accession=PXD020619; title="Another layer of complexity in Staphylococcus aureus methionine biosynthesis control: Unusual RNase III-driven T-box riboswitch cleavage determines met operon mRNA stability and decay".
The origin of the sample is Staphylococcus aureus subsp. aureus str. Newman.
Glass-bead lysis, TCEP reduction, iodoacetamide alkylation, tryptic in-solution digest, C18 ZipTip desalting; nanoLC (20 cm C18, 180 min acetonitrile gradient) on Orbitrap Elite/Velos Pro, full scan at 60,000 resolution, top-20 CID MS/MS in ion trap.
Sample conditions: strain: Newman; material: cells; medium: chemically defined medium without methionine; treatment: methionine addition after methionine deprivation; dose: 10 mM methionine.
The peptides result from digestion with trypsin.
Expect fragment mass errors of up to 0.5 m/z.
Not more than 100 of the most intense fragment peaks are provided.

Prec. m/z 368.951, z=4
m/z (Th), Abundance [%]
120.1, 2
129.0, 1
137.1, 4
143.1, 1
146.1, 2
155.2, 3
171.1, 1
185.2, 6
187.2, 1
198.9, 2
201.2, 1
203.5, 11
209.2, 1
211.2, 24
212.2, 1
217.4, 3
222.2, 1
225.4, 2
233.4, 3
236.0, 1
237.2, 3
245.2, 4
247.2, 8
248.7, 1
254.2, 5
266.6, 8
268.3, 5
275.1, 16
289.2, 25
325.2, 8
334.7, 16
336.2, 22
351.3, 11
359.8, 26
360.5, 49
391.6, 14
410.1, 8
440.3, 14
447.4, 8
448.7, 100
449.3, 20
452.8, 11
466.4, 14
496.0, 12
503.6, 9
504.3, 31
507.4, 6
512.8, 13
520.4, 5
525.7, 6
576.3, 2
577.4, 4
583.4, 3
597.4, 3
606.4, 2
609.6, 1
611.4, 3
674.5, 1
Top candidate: VHVLQNNFDDK(+8.01)K(+8.01)
Assignment confidence: 0.99
Lower-ranked matches: none in contention
Calculated mass: 1471.7754 Da
Intensity explained: 39%
Bonds covered: 7 of 11
Species: Staphylococcus aureus
Stretches of unproven order: V1-H2, F8-K11
Peak annotations:
| m/z | ion |
|---|---|
| 155.2 | y1 |
| 334.7 | y5++ |
| 391.6 | y6++ |
| 448.7 | y7++ |
| 512.8 | y8++ |
| 237.2 | b2 |
| 336.2 | b3 |
| 449.3 | b4 |
| 577.4 | b5 |
| 289.2 | b5++ |
| 120.1 | imm F |